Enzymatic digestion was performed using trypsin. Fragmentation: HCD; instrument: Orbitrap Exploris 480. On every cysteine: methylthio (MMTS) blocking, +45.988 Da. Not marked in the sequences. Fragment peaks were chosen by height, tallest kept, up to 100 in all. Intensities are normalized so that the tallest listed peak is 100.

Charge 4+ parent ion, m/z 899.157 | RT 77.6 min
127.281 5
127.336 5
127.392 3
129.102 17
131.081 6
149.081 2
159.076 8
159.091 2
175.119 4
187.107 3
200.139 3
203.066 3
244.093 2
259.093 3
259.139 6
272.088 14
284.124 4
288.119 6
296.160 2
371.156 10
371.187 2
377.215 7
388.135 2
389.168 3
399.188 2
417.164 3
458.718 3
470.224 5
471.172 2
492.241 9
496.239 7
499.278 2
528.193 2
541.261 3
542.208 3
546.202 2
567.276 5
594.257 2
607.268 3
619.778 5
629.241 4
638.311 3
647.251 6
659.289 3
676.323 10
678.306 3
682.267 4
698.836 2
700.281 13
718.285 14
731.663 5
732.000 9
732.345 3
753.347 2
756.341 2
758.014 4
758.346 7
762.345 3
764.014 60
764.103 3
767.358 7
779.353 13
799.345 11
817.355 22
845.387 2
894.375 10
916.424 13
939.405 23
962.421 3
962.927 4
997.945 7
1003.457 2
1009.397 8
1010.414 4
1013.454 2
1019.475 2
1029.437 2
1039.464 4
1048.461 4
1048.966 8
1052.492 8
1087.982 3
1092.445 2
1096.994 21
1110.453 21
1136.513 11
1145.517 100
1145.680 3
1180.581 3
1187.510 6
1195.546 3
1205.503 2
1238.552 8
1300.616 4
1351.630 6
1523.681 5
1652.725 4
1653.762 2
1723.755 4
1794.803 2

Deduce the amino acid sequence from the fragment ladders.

The precursor at m/z 899.157 with charge 4+ has a neutral mass of 3592.599 Da.

Start at 19.018 (water plus a proton) and follow the y series from the C-terminus:
y1 175.119: +156.101 = R
y3 377.215: +202.096 = maybe A + M, or T + T; order not shown
y4 492.241: +115.026 = D
y5 607.268: +115.027 = D
y6 678.306: +71.038 = A
y7 779.353: +101.047 = T
y8 894.375: +115.022 = D
y9 1009.397: +115.022 = D
y10 1110.453: +101.056 = T
y11 1238.552: +128.099 = K
y12 1351.630: +113.078 = L/I
y14 1523.681: +172.051 = maybe D + G; order not shown
y15 1652.725: +129.044 = E
y16 1723.755: +71.030 = A
y17 1794.803: +71.048 = A
MH+ - last y ion: 1798.80 = an open gap

From a start of one proton (1.007), the b ions read from the N-terminal end:
b2 159.076: +158.069 = maybe A + S, or G + T; order not shown
b3 288.119: +129.043 = E
b4 417.164: +129.045 = E
b5 546.202: +129.038 = E
b6 647.251: +101.049 = T
b7 718.285: +71.034 = A
b8 817.355: +99.070 = V
b9 916.424: +99.069 = V
b10 1003.457: +87.033 = S
b12 1205.503: +202.046 = maybe D + S; order not shown

Joining the ladders at b 1205.503 and y 1794.803: 594.31 = an open gap

The steps fix [158.069 Da]EEETAVVS[202.046 Da][594.31 Da]AAE[172.051 Da]LKTDDTADD[202.096 Da]R, where a mass stands for residues that they leave open. L is written for L/I.

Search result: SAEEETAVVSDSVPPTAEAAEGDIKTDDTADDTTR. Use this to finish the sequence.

SA weighs 158.069, for the gap of 158.069.
DS weighs 202.059, for the gap of 202.046.
VPPTAE weighs 594.301, for the gap of 594.31.
GD weighs 172.048, for the gap of 172.051.
TT weighs 202.095, for the gap of 202.096.
Its calculated mass is 3592.602 Da, and the precursor gives 3592.599.

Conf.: 0.99
Peaks accounted for:
  1145.517 y22²⁺
  764.014 y22³⁺
  817.355 b8
  1110.453 y10
  1096.994 y21²⁺
  718.285 b7
  700.281 b7-H2O
  779.353 y7
  916.424 b9
  1136.513 y22-H2O²⁺
  799.345 b8-H2O
  894.375 y8
  676.323 y12²⁺
  732.000 y21³⁺ isotope
  492.241 y4
  159.076 b2
  1238.552 y11
  1048.966 y20²⁺ isotope
  1009.397 y9
  496.239 int PPTAE
  997.945 y19²⁺
  377.215 y3
  1187.510 b12-H2O
  131.081 a2
  1351.630 y12
  259.139 y2-NH3
  647.251 b6
  288.119 b3
  567.276 int PPTAEA
  470.224 int PTAEA
  1523.681 y14
  619.778 y11²⁺
  731.663 y21³⁺
  175.119 y1
  962.927 y18²⁺ isotope
  1048.461 y20²⁺
  629.241 b6-H2O
  1723.755 y16
  1039.464 y20-H2O²⁺
  1652.725 y15
  541.261 int PTAEAA
  762.345 y14²⁺
  187.107 int VS
  607.268 y5
  678.306 y6
  203.066 int SD
  389.168 a4
  417.164 b4
  1087.982 y21-H2O²⁺
  962.421 y18²⁺
  259.093 int EE
  546.202 b5
  1205.503 b12
  1092.445 y10-H2O
  1794.803 y17
  388.135 int EEE
  1003.457 b10
  1653.762 y32²⁺
  296.160 int PPT
  753.347 y14-H2O²⁺
  528.193 b5-H2O
  399.188 int DSVP